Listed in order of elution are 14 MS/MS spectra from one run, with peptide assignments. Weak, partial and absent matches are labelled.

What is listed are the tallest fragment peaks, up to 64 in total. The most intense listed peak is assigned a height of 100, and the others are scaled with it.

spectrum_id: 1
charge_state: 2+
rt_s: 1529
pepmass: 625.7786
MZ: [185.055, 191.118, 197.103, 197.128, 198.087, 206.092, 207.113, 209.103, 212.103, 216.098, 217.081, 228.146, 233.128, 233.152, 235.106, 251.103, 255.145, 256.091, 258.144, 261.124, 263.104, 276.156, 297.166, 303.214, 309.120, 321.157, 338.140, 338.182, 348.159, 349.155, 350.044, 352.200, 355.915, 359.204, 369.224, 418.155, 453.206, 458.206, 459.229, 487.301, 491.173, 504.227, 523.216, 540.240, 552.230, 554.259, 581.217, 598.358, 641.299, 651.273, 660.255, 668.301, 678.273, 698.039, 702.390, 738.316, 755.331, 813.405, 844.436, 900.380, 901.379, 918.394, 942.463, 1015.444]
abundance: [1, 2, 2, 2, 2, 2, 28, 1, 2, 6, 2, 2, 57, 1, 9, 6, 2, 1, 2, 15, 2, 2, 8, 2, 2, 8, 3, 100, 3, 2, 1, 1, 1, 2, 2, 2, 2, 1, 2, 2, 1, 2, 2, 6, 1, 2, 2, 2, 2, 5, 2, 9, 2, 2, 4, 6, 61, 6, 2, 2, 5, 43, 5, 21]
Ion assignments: 338.182 y2, 453.206 y3, 540.240 y4, 668.301 y5, 755.331 y6, 918.394 y7, 1015.444 y8, 235.106 b2, 321.157 y2-NH3, 523.216 y4-NH3, 651.273 y5-NH3, 900.380 y7-H2O, 207.113 a2, 198.087 int(SQ-H2O), 216.098 int(SQ), 233.128 int(PY-CO), 251.103 int(YS), 261.124 int(PY), 418.155 int(SQSD), 678.273 int(PYSQSD), 901.379 y7-H2O+i
Top candidate: YAPYSQSDYR selected as M+1
Chance of being right: 99%
Mods: none

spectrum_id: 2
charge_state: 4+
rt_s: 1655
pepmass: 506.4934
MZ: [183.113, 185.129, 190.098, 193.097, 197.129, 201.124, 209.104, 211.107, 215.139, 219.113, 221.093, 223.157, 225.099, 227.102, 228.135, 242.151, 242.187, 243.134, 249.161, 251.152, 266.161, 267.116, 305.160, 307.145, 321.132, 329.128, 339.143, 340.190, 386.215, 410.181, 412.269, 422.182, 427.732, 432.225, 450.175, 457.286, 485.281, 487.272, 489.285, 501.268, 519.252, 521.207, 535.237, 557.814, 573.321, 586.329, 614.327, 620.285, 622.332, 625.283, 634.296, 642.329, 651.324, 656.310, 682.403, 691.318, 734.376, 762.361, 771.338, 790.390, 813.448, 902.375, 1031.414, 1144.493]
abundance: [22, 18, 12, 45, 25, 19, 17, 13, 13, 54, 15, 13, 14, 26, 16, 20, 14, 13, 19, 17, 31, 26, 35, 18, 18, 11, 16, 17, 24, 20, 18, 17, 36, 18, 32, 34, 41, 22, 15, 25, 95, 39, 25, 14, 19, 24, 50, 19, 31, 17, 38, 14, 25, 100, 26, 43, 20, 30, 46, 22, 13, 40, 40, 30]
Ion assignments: 432.225 y3, 519.252 y4, 656.310 y5, 771.338 y6, 902.375 y7, 1031.414 y8, 1144.493 y9, 228.135 b2, 211.107 b2-NH3, 620.285 b6-NH3, 487.272 b9-H2O^2, 321.132 int(SNH-H2O), 339.143 int(SNH)
Top candidate: VQSNHALQLEMDHSQER selected as M+1
Chance of being right: 98%
Mods: none

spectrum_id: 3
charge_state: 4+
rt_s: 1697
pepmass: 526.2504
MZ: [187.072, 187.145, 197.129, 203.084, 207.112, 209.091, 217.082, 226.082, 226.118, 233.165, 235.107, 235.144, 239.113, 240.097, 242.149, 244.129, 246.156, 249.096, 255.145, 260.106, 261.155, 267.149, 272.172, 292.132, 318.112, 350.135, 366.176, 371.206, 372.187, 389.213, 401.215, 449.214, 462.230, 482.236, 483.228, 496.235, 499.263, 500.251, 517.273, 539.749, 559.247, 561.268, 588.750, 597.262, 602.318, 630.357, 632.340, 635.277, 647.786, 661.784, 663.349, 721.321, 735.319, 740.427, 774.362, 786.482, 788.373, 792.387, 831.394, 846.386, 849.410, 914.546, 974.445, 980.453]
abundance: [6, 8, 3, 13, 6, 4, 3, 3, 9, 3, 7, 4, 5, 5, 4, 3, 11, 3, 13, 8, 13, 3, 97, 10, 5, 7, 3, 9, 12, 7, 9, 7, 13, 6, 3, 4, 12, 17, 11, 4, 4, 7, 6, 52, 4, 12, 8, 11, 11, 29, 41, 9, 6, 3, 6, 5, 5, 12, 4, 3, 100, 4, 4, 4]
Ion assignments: 261.155 y2, 389.213 y3, 517.273 y4, 630.357 y5, 449.214 b3, 635.277 b5, 496.235 b8^2, 539.749 b9^2, 597.262 b10^2, 661.784 b11^2, 735.319 b12^2, 244.129 y2-NH3, 371.206 y3-H2O, 372.187 y3-NH3, 499.263 y4-H2O, 500.251 y4-NH3, 588.750 b10-NH3^2
Top candidate: RYEADRAESDEFLQQNK selected as M+3
Chance of being right: 99%
Mods: none

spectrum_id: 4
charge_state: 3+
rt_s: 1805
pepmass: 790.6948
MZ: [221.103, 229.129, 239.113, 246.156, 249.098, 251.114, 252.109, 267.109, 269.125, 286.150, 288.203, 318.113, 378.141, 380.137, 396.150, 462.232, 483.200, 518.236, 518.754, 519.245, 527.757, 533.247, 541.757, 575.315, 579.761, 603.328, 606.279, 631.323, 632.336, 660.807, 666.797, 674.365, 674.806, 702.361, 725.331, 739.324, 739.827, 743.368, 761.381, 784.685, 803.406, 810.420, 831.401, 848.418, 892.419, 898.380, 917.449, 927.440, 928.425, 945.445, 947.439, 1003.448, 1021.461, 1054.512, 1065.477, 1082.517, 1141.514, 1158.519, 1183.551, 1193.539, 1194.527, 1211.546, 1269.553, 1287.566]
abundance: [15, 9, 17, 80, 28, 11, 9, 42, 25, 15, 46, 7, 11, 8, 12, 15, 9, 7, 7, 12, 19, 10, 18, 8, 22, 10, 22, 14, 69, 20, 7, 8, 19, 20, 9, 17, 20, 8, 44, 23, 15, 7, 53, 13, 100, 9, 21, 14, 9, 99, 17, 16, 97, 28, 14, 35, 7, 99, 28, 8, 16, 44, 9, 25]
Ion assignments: 246.156 y2, 462.232 y4, 575.315 y5, 632.336 y6, 761.381 y7, 892.419 y8, 1021.461 y9, 1158.519 y10, 579.761 y10^2, 1287.566 y11, 286.150 b2, 518.236 b4, 631.323 b5, 702.361 b6, 831.401 b7, 945.445 b8, 541.757 b9^2, 1211.546 b10, 606.279 b10^2, 674.806 b11^2, 739.324 b12^2, 229.129 y2-NH3, 743.368 y7-H2O, 1003.448 y9-H2O, 1269.553 y11-H2O, 269.125 b2-NH3, 927.440 b8-H2O, 928.425 b8-NH3, 1065.477 b9-NH3, 533.247 b9-NH3^2, 1193.539 b10-H2O, 1194.527 b10-NH3, 603.328 a5, 674.365 a6, 803.406 a7, 917.449 a8, 1183.551 a10, 784.685 precursor-NH3^3, 239.113 int(HE-CO), 249.098 int(HE-H2O), 252.109 int(NH), 267.109 int(HE), 318.113 int(MEG), 378.141 int(EHE-H2O), 396.150 int(EHE), 739.827 b12^2+i
Top candidate: ERMTIAENHEHEMEGLSEAR selected as M+1
Chance of being right: 99%
Mods: none

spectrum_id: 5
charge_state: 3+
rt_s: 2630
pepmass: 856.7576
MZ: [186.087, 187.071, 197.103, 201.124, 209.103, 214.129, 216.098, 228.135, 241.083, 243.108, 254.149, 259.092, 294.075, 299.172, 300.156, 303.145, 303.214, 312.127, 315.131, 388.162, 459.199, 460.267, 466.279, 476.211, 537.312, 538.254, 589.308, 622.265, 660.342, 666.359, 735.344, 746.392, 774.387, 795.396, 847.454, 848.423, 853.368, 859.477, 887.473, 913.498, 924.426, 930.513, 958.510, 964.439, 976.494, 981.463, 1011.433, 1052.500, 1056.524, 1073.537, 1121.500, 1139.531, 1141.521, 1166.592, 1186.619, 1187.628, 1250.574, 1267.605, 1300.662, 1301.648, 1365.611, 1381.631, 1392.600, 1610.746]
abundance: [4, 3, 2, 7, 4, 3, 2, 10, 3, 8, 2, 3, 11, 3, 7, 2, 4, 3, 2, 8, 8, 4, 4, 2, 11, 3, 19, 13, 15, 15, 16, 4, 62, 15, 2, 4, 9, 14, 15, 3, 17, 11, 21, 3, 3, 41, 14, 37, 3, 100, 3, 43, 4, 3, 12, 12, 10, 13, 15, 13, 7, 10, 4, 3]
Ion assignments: 303.214 y2, 466.279 y3, 537.312 y4, 666.359 y5, 795.396 y6, 981.463 y8, 1052.500 y9, 1139.531 y10, 1381.631 y12, 214.129 b2, 460.267 b4, 589.308 b5, 660.342 b6, 774.387 b7, 887.473 b8, 958.510 b9, 1073.537 b10, 1186.619 b11, 1300.662 b12, 964.439 y8-NH3, 1250.574 y11-NH3, 197.103 b2-NH3, 746.392 a7, 859.477 a8, 930.513 a9, 186.087 int(AN), 187.071 int(AD), 216.098 int(QS), 228.135 int(NL), 241.083 int(EE-H2O), 243.108 int(NQ), 259.092 int(EE), 299.172 int(ANL), 300.156 int(LAD), 315.131 int(EAN), 1187.628 b11+i
Top candidate: GRVFEANLADLNQSAGEEEAYRK selected as M+1
Chance of being right: 98%
Mods: none

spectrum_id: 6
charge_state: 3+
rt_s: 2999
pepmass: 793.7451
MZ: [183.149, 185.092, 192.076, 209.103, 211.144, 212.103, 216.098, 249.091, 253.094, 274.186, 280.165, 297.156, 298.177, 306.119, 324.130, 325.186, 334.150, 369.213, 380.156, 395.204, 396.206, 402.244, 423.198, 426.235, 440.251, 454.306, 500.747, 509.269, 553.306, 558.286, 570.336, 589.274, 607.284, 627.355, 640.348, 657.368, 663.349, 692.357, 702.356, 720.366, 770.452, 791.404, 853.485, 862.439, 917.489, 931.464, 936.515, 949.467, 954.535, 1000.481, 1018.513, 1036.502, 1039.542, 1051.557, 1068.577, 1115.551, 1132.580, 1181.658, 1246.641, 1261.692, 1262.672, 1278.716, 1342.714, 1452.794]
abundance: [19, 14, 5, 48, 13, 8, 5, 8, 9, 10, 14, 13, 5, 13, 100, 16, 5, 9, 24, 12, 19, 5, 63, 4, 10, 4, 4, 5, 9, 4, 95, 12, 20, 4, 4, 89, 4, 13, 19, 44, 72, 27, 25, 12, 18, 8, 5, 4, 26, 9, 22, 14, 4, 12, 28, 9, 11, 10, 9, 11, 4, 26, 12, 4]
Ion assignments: 274.186 y2, 402.244 y3, 570.336 y5, 657.368 y6, 770.452 y7, 917.489 y8, 1132.580 y10, 1342.714 y12, 209.103 b2, 324.130 b3, 423.198 b4, 212.103 b4^2, 607.284 b6, 720.366 b7, 791.404 b8, 396.206 b8^2, 862.439 b9, 949.467 b10, 1036.502 b11, 1246.641 b13, 553.306 y5-NH3, 853.485 y8-CH4SO, 954.535 y9-CH4SO, 1068.577 y10-CH4SO, 1181.658 y11-CH4SO, 1278.716 y12-CH4SO, 663.349 y12-NH3^2, 306.119 b3-H2O, 589.274 b6-H2O, 702.356 b7-H2O, 931.464 b10-H2O, 1115.551 b12-H2O, 395.204 a4, 183.149 int(PL-CO), 185.092 int(PS), 211.144 int(PL), 216.098 int(NT), 249.091 int(TM[Oxidation]), 253.094 int(HD), 280.165 int(PSI-H2O), 297.156 int(PAQ), 298.177 int(PSI), 325.186 int(PLN), 369.213 int(PSIA), 426.235 int(PLNT), 440.251 int(PSIAA)
Top candidate: AHDVPSIAASSPLNTM[Oxidation]LSPAQVR selected as M+1
Chance of being right: 99%
Mods: oxidation on M16

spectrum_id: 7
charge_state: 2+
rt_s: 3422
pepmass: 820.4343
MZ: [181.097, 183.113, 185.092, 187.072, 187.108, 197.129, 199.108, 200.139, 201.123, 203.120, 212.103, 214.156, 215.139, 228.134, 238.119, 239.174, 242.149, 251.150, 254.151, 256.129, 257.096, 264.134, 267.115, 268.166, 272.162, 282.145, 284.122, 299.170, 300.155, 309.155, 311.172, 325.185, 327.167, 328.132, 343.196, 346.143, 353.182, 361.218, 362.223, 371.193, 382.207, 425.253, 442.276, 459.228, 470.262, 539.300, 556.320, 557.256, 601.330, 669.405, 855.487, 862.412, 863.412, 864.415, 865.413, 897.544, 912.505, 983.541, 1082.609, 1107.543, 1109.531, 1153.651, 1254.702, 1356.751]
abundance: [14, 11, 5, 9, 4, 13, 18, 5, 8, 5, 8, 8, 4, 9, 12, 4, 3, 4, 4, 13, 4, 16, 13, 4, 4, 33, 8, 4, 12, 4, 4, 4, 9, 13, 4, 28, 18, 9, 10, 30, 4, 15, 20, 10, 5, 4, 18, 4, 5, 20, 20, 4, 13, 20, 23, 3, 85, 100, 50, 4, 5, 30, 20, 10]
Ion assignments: 442.276 y4, 556.320 y5, 669.405 y6, 855.487 y7, 912.505 y8, 983.541 y9, 1082.609 y10, 1153.651 y11, 1254.702 y12, 187.072 b2, 284.122 b3, 557.256 b6, 425.253 y4-NH3, 539.300 y5-NH3, 256.129 a3, 181.097 int(PT-H2O), 197.129 int(PV), 199.108 int(PT), 200.139 int(IN-CO), 212.103 int(NP), 228.134 int(IN), 242.149 int(AVA), 254.151 int(TAV-H2O), 268.166 int(PVA), 272.162 int(TAV), 282.145 int(PTT-H2O), 299.170 int(AVAG), 300.155 int(PTT), 311.172 int(NPV), 325.185 int(INP), 343.196 int(TAVA), 371.193 int(PTTA), 382.207 int(NPVA), 470.262 int(PTTAV)
Top candidate: GEPTTAVAGWINPVAR selected as M+1
Chance of being right: 99%
Mods: none

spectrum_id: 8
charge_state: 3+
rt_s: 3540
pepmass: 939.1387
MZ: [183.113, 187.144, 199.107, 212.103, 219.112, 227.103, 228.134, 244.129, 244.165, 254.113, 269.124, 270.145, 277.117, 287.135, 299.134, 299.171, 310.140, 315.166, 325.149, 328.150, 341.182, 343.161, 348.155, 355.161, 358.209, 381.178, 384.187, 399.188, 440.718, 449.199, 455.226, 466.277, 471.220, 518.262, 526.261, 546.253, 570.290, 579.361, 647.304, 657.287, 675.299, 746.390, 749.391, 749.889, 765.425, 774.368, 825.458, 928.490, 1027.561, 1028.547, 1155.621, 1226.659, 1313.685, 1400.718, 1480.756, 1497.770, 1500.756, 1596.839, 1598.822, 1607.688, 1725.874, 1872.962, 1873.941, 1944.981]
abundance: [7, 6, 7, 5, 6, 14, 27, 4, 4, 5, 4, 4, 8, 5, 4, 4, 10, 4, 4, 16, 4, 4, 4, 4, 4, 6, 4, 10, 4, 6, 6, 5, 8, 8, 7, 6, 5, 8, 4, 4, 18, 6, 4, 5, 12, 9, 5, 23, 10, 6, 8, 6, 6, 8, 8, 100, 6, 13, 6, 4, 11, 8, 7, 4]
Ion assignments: 466.277 y3, 579.361 y4, 765.425 y6, 928.490 y7, 1027.561 y8, 1155.621 y9, 1226.659 y10, 1313.685 y11, 1400.718 y12, 1497.770 y13, 749.391 y13^2, 1596.839 y14, 1725.874 y15, 1872.962 y16, 228.134 b3, 299.171 b4, 1480.756 y13-NH3, 526.261 b7-H2O, 199.107 int(TP), 219.112 int(AF), 227.103 int(PE), 269.124 int(SAQ-H2O), 277.117 int(FE), 287.135 int(SAQ), 310.140 int(TPE-H2O), 328.150 int(TPE), 343.161 int(SGTP), 348.155 int(AFE), 399.188 int(PETA), 471.220 int(PSSAQ), 546.253 int(PETAF), 570.290 int(PSSAQV), 675.299 int(PETAFE), 749.889 y13^2+i
Top candidate: GVAASGTPETAFEVPSSAQVYGELYKR selected as M+1
Chance of being right: 99%
Mods: none

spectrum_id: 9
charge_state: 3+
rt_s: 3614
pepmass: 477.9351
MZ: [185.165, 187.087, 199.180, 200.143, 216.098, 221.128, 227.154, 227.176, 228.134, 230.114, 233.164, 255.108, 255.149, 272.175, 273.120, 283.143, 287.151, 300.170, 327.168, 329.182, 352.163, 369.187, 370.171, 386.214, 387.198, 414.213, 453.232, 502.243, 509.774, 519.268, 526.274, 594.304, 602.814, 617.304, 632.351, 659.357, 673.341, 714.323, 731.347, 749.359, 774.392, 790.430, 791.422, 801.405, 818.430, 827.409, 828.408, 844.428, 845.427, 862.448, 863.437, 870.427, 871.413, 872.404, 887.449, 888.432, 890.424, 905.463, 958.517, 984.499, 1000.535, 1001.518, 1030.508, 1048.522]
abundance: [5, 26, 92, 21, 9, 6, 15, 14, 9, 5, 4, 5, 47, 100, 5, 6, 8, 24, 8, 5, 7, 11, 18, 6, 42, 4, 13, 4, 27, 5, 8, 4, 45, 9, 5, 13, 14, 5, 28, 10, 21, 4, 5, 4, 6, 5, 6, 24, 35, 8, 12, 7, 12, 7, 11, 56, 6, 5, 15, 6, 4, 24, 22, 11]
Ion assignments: 387.198 y3, 791.422 y6, 905.463 y7, 453.232 y7^2, 509.774 y8^2, 602.814 y9^2, 659.357 y10^2, 227.176 b2, 273.120 y2-NH3, 369.187 y3-H2O, 370.171 y3-NH3, 526.274 y4-NH3, 673.341 y5-NH3, 774.392 y6-NH3, 887.449 y7-H2O, 888.432 y7-NH3, 1000.535 y8-H2O, 1001.518 y8-NH3, 594.304 y9-NH3^2, 199.180 a2, 216.098 int(NT), 228.134 int(IN), 272.175 int(LW-CO), 300.170 int(LW), 329.182 int(INT), 414.213 int(WIN), 519.268 int(NTFR)
Top candidate: LLWINTFRPDR selected as M+1
Chance of being right: 99%
Mods: none

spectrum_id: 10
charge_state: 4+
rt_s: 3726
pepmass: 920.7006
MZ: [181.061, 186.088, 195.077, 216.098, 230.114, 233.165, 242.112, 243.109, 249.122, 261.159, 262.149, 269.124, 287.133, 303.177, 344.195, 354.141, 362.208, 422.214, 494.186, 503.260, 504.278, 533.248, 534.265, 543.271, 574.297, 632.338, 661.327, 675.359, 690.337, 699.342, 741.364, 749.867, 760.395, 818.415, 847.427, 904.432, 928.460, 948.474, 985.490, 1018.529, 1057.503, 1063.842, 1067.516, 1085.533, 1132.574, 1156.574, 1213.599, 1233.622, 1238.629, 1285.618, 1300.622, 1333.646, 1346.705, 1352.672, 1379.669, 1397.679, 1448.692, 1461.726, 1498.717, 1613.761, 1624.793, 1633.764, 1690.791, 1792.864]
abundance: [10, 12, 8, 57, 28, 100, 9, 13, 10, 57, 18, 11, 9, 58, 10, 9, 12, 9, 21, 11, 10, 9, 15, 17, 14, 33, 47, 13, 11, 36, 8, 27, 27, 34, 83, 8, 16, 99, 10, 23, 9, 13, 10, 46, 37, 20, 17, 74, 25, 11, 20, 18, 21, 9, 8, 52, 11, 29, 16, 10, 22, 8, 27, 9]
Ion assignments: 303.177 y2, 503.260 y4, 574.297 y5, 661.327 y6, 760.395 y7, 847.427 y8, 948.474 y9, 1085.533 y10, 543.271 y10^2, 1156.574 y11, 1213.599 y12, 1300.622 y13, 1397.679 y14, 699.342 y14^2, 1498.717 y15, 749.867 y15^2, 1613.761 y16, 261.159 b2, 362.208 b3, 1067.516 y10-H2O, 534.265 y10-H2O^2, 1379.669 y14-H2O, 690.337 y14-H2O^2, 344.195 b3-H2O, 233.165 a2, 186.088 int(QG), 216.098 int(SGA), 230.114 int(TQ), 242.112 int(PSG), 243.109 int(QGG), 249.122 int(FT), 269.124 int(TQG-H2O), 287.133 int(TQG)
Top candidate: LFTQGGQYEEALRTLDEIDTPSGAHTSVSAAEQR selected as M+2
Chance of being right: 95%
Mods: none

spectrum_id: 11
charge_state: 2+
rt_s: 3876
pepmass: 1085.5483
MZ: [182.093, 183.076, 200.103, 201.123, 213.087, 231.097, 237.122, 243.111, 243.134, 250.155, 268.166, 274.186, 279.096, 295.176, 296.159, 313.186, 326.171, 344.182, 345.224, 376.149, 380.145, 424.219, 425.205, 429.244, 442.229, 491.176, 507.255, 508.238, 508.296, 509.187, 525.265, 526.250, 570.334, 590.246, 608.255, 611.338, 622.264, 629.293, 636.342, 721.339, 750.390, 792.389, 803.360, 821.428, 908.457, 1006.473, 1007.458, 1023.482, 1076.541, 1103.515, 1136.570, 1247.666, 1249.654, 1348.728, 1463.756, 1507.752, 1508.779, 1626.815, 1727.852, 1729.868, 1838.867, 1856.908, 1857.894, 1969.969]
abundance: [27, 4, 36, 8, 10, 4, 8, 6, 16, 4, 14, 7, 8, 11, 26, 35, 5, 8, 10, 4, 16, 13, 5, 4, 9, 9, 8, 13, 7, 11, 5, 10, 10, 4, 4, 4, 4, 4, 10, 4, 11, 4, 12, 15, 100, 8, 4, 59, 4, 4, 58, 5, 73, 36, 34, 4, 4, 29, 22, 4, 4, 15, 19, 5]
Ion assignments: 274.186 y2, 345.224 y3, 508.296 y4, 636.342 y5, 750.390 y6, 821.428 y7, 908.457 y8, 1023.482 y9, 1136.570 y10, 1249.654 y11, 1348.728 y12, 1463.756 y13, 1626.815 y14, 1727.852 y15, 1856.908 y16, 1969.969 y17, 200.103 b2, 313.186 b3, 442.229 b4, 1006.473 y9-NH3, 1838.867 y16-H2O, 182.093 b2-H2O, 183.076 b2-NH3, 295.176 b3-H2O, 296.159 b3-NH3, 424.219 b4-H2O, 425.205 b4-NH3, 525.265 b5-H2O, 526.250 b5-NH3, 803.360 b7-H2O, 1076.541 precursor-NH3^2, 213.087 int(ET-H2O), 231.097 int(ET), 243.111 int(NQ), 243.134 int(IE), 279.096 int(YD), 326.171 int(IET-H2O), 344.182 int(IET), 380.145 int(TYD), 509.187 int(ETYD)
Top candidate: QAIETYDVLLDSANQYAVR selected as M+1
Chance of being right: 99%
Mods: none

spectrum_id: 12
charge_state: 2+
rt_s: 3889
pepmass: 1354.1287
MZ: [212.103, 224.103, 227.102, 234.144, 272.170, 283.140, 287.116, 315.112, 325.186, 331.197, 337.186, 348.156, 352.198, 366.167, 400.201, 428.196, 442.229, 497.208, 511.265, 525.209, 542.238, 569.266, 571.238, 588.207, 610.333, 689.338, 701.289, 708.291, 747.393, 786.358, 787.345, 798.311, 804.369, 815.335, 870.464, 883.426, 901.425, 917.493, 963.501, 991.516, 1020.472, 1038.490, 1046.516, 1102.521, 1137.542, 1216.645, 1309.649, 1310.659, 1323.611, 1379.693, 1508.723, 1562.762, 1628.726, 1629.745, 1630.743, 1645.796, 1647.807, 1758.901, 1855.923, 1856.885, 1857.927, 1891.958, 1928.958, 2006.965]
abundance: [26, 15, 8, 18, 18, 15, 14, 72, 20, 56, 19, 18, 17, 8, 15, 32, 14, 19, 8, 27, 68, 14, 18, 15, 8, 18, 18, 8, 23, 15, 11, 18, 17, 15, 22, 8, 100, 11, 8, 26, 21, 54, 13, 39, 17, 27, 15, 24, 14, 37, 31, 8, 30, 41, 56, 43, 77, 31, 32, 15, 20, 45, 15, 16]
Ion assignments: 234.144 y2, 331.197 y3, 689.338 y6, 804.369 y7, 901.425 y8, 1038.490 y9, 1137.542 y10, 1323.611 y11, 1647.807 y14, 588.207 b6, 701.289 b7, 815.335 b8, 442.229 y4-NH3, 786.358 y7-H2O, 787.345 y7-NH3, 883.426 y8-H2O, 1020.472 y9-H2O, 798.311 b8-NH3, 315.112 int(PGC[Carbamidomethyl]), 325.186 int(LNP), 428.196 int(PGC[Carbamidomethyl]L), 511.265 int(PNLW), 542.238 int(PGC[Carbamidomethyl]LN), 571.238 int(PDETQ), 610.333 int(PNLWV), 747.393 int(PNLWVH)
Top candidate: SGEPGC[Carbamidomethyl]LNPFPNLWVHPDETQPSK selected as M+1
Chance of being right: 60%
Alternatives: SGEPGC[Carbamidomethyl]LN[Deamidated]PFPNLWVHPDETQPSK, 35%

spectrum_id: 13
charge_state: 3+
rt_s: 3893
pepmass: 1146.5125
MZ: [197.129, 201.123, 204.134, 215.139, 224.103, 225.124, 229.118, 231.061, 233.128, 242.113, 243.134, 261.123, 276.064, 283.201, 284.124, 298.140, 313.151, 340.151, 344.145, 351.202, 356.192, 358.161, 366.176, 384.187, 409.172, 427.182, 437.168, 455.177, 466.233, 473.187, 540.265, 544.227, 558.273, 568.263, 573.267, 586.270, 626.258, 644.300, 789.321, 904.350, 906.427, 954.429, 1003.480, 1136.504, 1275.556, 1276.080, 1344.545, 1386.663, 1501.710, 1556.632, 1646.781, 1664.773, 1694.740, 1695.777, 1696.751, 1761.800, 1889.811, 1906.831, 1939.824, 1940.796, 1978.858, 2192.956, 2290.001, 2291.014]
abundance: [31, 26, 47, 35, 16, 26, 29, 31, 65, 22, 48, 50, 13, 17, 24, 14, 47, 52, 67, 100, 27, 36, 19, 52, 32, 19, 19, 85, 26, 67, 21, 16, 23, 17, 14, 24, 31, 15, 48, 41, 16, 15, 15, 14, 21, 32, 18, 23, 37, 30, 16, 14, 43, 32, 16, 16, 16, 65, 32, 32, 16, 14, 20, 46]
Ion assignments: 204.134 y2, 351.202 y3, 466.233 y4, 626.258 y5, 789.321 y6, 904.350 y7, 1694.740 y14, 1906.831 y16, 2192.956 y20, 2290.001 y21, 1275.556 y23^2, 243.134 b2, 358.161 b3, 473.187 b4, 586.270 b5, 1889.811 y16-NH3, 1136.504 y21-H2O^2, 225.124 b2-H2O, 340.151 b3-H2O, 455.177 b4-H2O, 568.263 b5-H2O, 215.139 a2, 558.273 a5, 201.123 int(LD-CO), 224.103 int(PSG-H2O), 229.118 int(LD), 231.061 int(DD), 233.128 int(PY-CO), 242.113 int(PSG), 261.123 int(PY), 276.064 int(C[Carbamidomethyl]D), 284.124 int(APD), 313.151 int(PSGA), 344.145 int(LDD), 384.187 int(PSGAA), 573.267 int(PYPSGA), 2291.014 y21+i
Top candidate: ELDDLEATPYPSGAAPDAFRLTSDDYC[Carbamidomethyl]DFGK selected as M+1
Chance of being right: 99%
Mods: carbamidomethylation on C27

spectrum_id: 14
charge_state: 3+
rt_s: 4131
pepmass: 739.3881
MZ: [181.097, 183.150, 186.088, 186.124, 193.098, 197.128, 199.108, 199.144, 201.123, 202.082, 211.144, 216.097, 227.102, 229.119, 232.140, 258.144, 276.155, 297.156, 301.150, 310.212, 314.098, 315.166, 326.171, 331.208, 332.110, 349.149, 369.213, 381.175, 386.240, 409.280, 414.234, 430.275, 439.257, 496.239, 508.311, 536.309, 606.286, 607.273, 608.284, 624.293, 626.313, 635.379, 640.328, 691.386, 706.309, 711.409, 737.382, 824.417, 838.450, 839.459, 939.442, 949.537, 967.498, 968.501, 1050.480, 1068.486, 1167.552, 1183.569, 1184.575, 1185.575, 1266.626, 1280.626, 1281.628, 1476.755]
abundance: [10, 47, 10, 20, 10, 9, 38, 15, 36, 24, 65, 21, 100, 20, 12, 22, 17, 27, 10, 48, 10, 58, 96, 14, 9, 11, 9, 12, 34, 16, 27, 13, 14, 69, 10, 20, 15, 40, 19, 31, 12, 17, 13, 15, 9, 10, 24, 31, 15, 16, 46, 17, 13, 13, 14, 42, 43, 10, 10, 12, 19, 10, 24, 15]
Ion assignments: 276.155 y2, 496.239 y4, 624.293 y5, 737.382 y6, 824.417 y7, 939.442 y8, 1068.486 y9, 1167.552 y10, 1266.626 y11, 1476.755 y13, 201.123 b2, 315.166 b3, 414.234 b4, 640.328 b6, 949.537 b9, 258.144 y2-H2O, 606.286 y5-H2O, 607.273 y5-NH3, 1050.480 y9-H2O, 297.156 b3-H2O, 386.240 a4, 301.150 int(SNV), 310.212 int(VPL), 314.098 int(EDS-H2O), 326.171 int(VPE), 332.110 int(EDS), 349.149 int(QGY), 409.280 int(VPLV), 439.257 int(EVPL), 536.309 int(PEVPL), 635.379 int(PEVPLV)
Top candidate: ISNVPEVPLVVEDSIQGYEK selected as M+1
Chance of being right: 99%
Mods: none

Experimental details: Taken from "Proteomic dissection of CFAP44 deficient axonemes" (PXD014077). Sample: Leishmania mexicana MHOM/GT/2001/U1103. Experimental condition: strain: MHOM/GT/2001/U1103 Cas9 T7; material: flagellar skeletons (axonemes) of promastigotes; genotype: parental (Cas9 T7); extract: detergent- and salt-insoluble flagellar skeleton fraction. Protease used: trypsin. The measurements used Q Exactive as the mass spectrometer and HCD for fragmentation.